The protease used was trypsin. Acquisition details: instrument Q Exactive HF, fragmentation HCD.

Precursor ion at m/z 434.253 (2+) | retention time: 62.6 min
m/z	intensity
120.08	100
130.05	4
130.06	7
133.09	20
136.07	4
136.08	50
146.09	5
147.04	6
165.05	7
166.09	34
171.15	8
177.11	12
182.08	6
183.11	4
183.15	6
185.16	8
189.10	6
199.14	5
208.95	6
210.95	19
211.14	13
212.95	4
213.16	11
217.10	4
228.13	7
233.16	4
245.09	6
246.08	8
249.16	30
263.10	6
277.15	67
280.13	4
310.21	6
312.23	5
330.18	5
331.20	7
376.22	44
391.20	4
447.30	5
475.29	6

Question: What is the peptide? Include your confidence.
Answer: YLVVLNF
Probability: 95%

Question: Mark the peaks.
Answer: 120.08 [imm(F)], 277.15 [b2+], 136.08 [imm(Y)], 376.22 [b3+], 166.09 [y1+], 249.16 [a2+], 213.16 [internal LV], 171.15 [internal VV-CO], 185.16 [internal LV-CO], 228.13 [internal LN], 263.10 [y2-NH3+], 475.29 [b4+], 199.14 [internal VV], 447.30 [a4+], 312.23 [internal LVV], 280.13 [y2+]

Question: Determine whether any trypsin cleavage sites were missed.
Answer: No missed cleavages.

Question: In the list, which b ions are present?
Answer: b2, b3 and b4.